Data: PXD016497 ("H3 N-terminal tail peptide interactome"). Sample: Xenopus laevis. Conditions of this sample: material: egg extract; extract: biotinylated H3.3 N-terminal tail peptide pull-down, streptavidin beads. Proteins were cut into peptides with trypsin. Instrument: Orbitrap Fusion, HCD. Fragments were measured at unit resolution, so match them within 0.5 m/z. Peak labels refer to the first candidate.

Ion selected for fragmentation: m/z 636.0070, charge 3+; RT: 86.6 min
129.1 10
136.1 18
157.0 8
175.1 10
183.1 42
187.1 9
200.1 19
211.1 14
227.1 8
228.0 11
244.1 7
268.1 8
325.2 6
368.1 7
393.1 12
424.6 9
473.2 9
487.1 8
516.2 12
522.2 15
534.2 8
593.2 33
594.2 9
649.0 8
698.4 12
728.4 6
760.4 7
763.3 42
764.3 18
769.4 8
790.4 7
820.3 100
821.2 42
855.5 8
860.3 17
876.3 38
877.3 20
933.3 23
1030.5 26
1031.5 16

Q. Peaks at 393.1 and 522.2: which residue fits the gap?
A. The separation is 129.1, consistent with glutamate (E) at residue mass 129.0.

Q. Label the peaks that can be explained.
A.
175.1  y1
393.1  y3
522.2  y4
593.2  y5
820.3  y8
933.3  y9
1030.5  y10
228.0  b2
876.3  b7
487.1  b8^2
157.0  y1-H2O
211.1  b2-NH3
325.2  b3-H2O
763.3  y7 or b6
136.1  immonium Y
594.2  y5 M+1
821.2  y8 M+1
877.3  b7 M+1
1031.5  y10 M+1

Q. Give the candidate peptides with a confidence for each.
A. NLDKEYLPIGGLAEFAR
Conf.: 99%

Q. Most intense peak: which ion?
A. m/z 820.3 represents y8, namely the last 8 residues (GGLAEFAR), charge 1+.

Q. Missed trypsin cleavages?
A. Yes; the enzyme missed 1, after K4.